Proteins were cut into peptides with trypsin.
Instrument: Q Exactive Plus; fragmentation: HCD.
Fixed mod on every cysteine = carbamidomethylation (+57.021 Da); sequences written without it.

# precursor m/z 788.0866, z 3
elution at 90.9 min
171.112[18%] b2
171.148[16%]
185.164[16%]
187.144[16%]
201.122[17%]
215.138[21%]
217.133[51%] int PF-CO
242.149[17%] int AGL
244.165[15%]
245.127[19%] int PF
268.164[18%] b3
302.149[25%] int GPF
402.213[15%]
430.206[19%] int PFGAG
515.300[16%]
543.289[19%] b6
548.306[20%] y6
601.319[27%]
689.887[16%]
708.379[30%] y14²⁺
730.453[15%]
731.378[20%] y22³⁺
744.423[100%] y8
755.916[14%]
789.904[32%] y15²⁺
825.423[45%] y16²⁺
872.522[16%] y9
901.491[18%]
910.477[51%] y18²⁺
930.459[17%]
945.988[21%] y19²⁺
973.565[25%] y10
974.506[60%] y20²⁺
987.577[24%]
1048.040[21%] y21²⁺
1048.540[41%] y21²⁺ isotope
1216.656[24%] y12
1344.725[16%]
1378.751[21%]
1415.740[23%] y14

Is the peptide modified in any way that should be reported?
Nope.

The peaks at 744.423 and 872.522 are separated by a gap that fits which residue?
Peak-to-peak difference 128.099; matches lysine (K), residue mass 128.095.

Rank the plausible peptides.
IGPFGAGLAYAQNETKPVAGSSVK
Estimated confidence: 99%